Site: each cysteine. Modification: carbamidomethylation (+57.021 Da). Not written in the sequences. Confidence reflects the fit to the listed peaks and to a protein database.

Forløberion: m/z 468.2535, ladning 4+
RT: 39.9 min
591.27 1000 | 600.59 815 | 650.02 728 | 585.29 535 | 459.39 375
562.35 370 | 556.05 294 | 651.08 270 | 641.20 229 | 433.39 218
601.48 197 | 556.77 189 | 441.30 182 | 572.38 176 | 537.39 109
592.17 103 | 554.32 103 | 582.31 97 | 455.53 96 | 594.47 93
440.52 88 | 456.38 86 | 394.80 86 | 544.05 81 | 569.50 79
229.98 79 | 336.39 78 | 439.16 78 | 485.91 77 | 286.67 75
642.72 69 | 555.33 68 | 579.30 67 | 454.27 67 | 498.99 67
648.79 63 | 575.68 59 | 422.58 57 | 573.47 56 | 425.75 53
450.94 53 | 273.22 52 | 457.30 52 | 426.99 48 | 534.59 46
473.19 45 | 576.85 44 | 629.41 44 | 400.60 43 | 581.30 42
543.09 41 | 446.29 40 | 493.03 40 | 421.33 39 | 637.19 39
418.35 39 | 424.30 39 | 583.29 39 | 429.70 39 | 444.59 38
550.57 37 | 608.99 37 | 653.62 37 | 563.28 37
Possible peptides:
* VSGNTLVNDLVHHLSHK | firm, 99%
PTMs: none | Formula: C81H132N26O25 | Calculated monoisotopic mass: 1868.9857 Da | Precursor error: -0.4 ppm | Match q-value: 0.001 | Taxon: Trypanosoma brucei | Precursor neutral mass: 1868.985 Da | Order not shown by the fragments: G3-T5, N8-V11, H12-K17
Fragment matches: [(600.59, "y10²⁺"), (650.02, "y11²⁺"), (562.35, "y15³⁺"), (591.27, "y16³⁺"), (459.39, "b5"), (572.38, "b6"), (556.77, "b11²⁺"), (441.30, "b5-H2O"), (554.32, "b6-H2O"), (573.47, "b6 13C")]

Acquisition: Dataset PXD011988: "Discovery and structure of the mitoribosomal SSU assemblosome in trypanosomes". Taxonomy: Trypanosoma brucei brucei TREU927. Recorded for this sample: strain: TREU927; material: affinity-purified mitoribosomal small subunit assembly intermediate. The peptides result from digestion with trypsin. Which instrument? LTQ Orbitrap Elite. Fragment masses are of low resolution, good to about 0.5 m/z.